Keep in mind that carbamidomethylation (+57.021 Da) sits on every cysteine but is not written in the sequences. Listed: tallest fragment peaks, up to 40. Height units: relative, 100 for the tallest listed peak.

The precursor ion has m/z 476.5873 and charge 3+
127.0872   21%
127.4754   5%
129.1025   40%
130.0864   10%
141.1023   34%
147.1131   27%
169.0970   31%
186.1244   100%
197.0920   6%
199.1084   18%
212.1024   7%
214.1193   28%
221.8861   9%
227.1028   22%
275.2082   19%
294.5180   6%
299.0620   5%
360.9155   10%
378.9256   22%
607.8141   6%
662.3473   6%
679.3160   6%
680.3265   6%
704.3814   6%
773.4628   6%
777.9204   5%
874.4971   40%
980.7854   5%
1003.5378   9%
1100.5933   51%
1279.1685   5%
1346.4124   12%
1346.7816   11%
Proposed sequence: NVNPETQEQIKK - near certain
Mods: none; Calculated monoisotopic mass: 1426.7416 Da; Matched intensity: 66%; Backbone bonds with an ion: 7 of 11; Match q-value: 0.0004; From protein: Uncharacterized protein (BJF96_g1840, A0A2J8DXG3); Precursor neutral mass: 1426.740 Da; Residues the ladder does not order: N1-V2, Q7-I10
Annotation:
127.0872   21% (?)
127.4754   5% (?)
129.1025   40% (y1-H2O)
130.0864   10% (y1-NH3)
141.1023   34% (?)
147.1131   27% (y1)
169.0970   31% (?)
186.1244   100% (a2)
197.0920   6% (b2-NH3)
199.1084   18% (internal-PE-CO)
212.1024   7% (internal-NP)
214.1193   28% (b2)
221.8861   9% (?)
227.1028   22% (internal-PE)
275.2082   19% (y2)
294.5180   6% (?)
299.0620   5% (?)
360.9155   10% (?)
378.9256   22% (?)
607.8141   6% (y10 2+)
662.3473   6% (?)
679.3160   6% (?)
680.3265   6% (?)
704.3814   6% (?)
773.4628   6% (y6)
777.9204   5% (?)
874.4971   40% (y7)
980.7854   5% (?)
1003.5378   9% (y8)
1100.5933   51% (y9)
1279.1685   5% (?)
1346.4124   12% (?)
1346.7816   11% (?)

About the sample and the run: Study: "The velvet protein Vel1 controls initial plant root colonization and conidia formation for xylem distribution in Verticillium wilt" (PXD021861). The sample was sourced from Verticillium dahliae JR2. Sample conditions: strain: JR2; material: mycelium; medium: potato dextrose medium; time: 72 h growth; extract: GFP-Trap affinity pull-down. The proteins were cleaved with trypsin. Instrument of acquisition: Q Exactive HF. Fragment peaks have been charge-reduced to 1+ wherever their charge could be determined.